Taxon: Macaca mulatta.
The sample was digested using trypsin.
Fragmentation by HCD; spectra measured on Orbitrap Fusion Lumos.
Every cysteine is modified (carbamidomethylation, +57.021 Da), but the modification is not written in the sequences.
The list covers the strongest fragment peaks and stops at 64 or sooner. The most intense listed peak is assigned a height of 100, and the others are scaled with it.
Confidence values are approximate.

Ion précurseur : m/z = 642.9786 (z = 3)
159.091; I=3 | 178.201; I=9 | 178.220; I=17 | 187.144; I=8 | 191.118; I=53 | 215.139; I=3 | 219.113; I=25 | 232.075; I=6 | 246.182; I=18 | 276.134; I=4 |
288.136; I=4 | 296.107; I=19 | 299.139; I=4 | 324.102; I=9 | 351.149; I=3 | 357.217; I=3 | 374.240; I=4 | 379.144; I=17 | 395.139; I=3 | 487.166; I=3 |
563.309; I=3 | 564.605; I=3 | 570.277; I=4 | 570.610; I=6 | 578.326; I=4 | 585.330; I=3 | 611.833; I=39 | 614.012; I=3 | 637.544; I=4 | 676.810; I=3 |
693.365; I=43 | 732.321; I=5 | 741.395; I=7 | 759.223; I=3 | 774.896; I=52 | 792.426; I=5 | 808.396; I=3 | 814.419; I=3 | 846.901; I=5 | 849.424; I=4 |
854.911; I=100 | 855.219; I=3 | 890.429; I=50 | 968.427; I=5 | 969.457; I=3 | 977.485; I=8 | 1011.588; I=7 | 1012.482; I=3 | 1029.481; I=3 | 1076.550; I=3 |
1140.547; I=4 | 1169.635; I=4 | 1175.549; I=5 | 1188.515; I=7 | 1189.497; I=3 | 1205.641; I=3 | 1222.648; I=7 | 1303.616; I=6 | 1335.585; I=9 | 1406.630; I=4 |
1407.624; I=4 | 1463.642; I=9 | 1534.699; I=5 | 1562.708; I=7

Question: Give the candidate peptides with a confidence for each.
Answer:
#1 FACYYPRVEYGFQVK (prob. 0.99)

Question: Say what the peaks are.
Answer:
mz,ion
246.182,y2
374.240,y3
578.326,y5
741.395,y6
563.309,y9++
1222.648,y10
611.833,y10++
693.365,y11++
774.896,y12++
854.911,y13++
570.277,y13+++
890.429,y14++
219.113,b2
379.144,b3
1406.630,b11
357.217,y3-NH3
1205.641,y10-NH3
191.118,a2
351.149,a3
232.075,AC internal
276.134,FQ internal
296.107,CY-CO internal
324.102,CY internal
395.139,ACY internal
487.166,CYY internal
570.610,y13+++ 13C
1407.624,b11 13C